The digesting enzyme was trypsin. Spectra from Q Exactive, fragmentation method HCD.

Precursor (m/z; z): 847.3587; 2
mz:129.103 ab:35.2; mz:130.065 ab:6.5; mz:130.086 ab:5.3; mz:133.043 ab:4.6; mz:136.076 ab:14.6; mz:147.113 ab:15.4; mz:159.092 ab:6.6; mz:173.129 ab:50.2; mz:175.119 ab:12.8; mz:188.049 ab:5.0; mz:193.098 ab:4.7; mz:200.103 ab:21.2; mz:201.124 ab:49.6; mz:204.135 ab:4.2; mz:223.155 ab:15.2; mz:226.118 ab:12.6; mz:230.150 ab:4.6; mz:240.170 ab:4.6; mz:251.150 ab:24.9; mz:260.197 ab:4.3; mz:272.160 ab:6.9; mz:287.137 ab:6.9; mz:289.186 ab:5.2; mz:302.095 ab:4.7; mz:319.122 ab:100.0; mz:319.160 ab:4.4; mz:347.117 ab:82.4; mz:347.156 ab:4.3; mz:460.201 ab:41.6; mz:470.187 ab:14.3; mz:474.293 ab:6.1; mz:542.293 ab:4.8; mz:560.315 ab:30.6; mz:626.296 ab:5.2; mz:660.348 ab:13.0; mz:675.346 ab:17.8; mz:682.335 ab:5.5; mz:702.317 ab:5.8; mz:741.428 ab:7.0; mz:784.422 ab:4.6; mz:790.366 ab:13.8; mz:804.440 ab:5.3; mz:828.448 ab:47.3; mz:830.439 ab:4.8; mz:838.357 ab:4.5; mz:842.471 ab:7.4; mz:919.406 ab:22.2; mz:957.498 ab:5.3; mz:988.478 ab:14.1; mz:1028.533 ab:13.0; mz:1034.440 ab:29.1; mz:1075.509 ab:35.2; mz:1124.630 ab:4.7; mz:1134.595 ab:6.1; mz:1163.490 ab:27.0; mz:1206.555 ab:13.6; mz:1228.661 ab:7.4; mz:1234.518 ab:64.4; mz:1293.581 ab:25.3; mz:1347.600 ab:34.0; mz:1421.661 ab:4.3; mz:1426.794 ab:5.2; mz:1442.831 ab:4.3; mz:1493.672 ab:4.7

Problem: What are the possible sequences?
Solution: C[Carbamidomethyl]WLAEDEDDGQTVR
ID confidence: 99%

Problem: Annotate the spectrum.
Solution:
* 133.043 = a(1)+
* 159.092 = W immonium
* 173.129 = int(TV-CO)
* 175.119 = y(1)+
* 201.124 = int(TV)
* 287.137 = int(GQT)
* 319.122 = a(2)+
* 347.117 = b(2)+
* 460.201 = b(3)+
* 560.315 = y(5)+
* 675.346 = y(6)+
* 790.366 = y(7)+
* 838.357 = precursor-H2O++
* 919.406 = y(8)+
* 1034.440 = y(9)+
* 1163.490 = y(10)+
* 1234.518 = y(11)+
* 1347.600 = y(12)+